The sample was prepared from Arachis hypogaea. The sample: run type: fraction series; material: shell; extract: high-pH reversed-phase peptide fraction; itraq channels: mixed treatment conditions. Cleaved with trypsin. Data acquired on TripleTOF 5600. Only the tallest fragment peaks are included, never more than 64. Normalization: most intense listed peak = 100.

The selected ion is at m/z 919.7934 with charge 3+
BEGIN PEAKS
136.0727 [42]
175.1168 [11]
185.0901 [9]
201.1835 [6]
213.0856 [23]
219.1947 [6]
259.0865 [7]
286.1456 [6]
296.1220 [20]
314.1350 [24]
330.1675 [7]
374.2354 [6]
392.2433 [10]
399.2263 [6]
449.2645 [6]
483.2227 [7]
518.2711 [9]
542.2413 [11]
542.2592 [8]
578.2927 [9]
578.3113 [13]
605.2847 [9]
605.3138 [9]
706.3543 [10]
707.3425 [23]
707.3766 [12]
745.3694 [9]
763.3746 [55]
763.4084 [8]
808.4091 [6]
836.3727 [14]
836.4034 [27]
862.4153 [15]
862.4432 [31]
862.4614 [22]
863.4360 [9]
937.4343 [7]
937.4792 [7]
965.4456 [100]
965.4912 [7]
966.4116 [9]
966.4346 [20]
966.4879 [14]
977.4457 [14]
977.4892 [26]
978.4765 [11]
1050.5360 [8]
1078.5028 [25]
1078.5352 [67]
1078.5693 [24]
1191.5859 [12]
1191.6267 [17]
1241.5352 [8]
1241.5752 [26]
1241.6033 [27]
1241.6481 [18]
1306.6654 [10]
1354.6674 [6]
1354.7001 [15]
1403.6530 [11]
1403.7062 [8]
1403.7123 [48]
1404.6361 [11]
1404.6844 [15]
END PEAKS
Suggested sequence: (itraq8)-SGEEEELYLPDTIDVGTSSQQR
Assignment confidence: high
Mods: an iTRAQ 8-plex tag on the N-terminus
Chemical formula: C109[13C]7H185N30[15N]O46
Monoisotopic mass: 2756.3295 Da
Bonds covered: 16 of 21
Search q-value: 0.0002
Stretches of unproven order: P10-D11, T12-I13, T17-S18, S19-Q21
Peak annotations:
175.1168	y1
518.2711	y4
706.3543	y6
763.3746	y7
862.4432	y8
977.4457	y9
1191.5859	y11
1403.6530	y13
392.2433	b1
449.2645	b2
578.3113	b3
707.3425	b4
836.4034	b5
965.4456	b6
1078.5352	b7
1241.5752	b8
1354.6674	b9
286.1456	y2-NH3
745.3694	y7-H2O
185.0901	int PD-CO
213.0856	int PD
296.1220	int PDT-H2O
314.1350	int PDT
330.1675	int DTI
542.2413	int PDTID